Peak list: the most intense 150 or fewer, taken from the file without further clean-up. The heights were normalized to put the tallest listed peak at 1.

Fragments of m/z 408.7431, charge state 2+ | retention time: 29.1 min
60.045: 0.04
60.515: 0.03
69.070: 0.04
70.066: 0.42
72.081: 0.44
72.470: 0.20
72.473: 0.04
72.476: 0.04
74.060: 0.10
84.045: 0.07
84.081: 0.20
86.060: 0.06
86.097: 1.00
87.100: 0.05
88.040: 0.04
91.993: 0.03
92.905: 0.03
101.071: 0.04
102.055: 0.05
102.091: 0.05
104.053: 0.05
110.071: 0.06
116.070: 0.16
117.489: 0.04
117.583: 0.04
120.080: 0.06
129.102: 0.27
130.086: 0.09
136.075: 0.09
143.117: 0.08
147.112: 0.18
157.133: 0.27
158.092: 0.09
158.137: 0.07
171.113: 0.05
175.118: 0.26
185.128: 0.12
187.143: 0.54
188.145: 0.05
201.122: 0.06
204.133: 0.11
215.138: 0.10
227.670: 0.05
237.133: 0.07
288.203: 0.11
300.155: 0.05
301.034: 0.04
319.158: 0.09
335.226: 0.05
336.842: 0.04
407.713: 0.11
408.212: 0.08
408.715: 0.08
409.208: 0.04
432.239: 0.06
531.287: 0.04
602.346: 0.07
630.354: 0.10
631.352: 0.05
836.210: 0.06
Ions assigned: immonium V = 72.081; a1 = 74.060; immonium K-NH3 = 84.081; immonium L/I = 86.097; immonium L/I iso1 = 87.100; immonium D = 88.040; y1-H2O = 129.102; y1-NH3 = 130.086; int VA-CO = 143.117; y1 = 147.112; int AL-CO = 157.133; int AL-CO iso1 = 158.137; int VA = 171.113; int AL = 185.128; a2 = 187.143; a2 iso1 = 188.145; y2 = 204.133; b2 = 215.138; int ALD = 300.155; y3 = 319.158; y4 = 432.239; y6 = 602.346
Possible peptides:
1. TLVALDGK [99%]
Elemental formula: C36H65N9O12; Calculated mass: 815.4753 Da; Intensity explained: 57%; Backbone bonds with an ion: 5 of 7; Protein match: Succinate--CoA ligase [ADP-forming] subunit beta (sucC, A0A0K2G945); Residues: 211-218; Neutral mass: 815.472 Da; Residues the ladder does not order: T1-L2, V3-A4

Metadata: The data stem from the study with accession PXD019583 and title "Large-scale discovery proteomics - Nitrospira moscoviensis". Source organism: Nitrospira moscoviensis. Sample conditions: run type: fraction series; strain: M-1; genome: NZ_CP011801.1; material: cells; medium: NOB mineral salts medium with nitrite; setting: membrane bioreactor, steady state; extract: soluble protein fraction, high pH reversed-phase fractionated; fraction: high pH fraction 2. Digestion protease: trypsin. Acquisition was done on Q Exactive.